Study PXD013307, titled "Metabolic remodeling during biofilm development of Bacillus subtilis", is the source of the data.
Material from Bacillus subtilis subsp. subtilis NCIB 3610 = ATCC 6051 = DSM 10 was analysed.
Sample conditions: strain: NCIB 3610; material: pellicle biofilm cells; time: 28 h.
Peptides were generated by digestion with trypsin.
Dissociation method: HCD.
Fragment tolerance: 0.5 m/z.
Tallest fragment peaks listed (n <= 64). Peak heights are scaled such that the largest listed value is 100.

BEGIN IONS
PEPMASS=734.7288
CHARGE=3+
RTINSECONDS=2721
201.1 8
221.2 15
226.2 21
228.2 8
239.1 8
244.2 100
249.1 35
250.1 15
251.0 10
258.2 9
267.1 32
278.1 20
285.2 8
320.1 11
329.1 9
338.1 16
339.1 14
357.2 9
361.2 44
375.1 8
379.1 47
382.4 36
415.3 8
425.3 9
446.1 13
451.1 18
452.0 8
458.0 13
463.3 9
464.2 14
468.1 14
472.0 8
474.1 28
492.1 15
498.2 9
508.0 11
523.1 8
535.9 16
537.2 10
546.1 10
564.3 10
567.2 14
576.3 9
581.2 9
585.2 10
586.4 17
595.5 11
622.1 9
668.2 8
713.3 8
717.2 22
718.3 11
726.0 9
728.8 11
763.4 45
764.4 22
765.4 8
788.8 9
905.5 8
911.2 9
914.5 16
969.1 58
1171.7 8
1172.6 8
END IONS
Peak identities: 468.1: y4; 567.2: y5; 763.4: y7; 382.4: y7++; 586.4: y11++; 338.1: b3; 451.1: b4; 564.3: b5; 201.1: y2-NH3; 728.8: precursor-H2O+++; 764.4: y7 isotope
Assignment: SSYLIKPELSSAYPVVSYAK
P(correct): 90%
Not ruled out: none found
Elemental formula: C103H160N22O31; Error: +1.2 ppm; Cleavages seen: 7 of 19; Species: Bacillus subtilis; Stretches of unproven order: S1-Y3, K6-L9, S10-Y13, P14-V15, S17-K20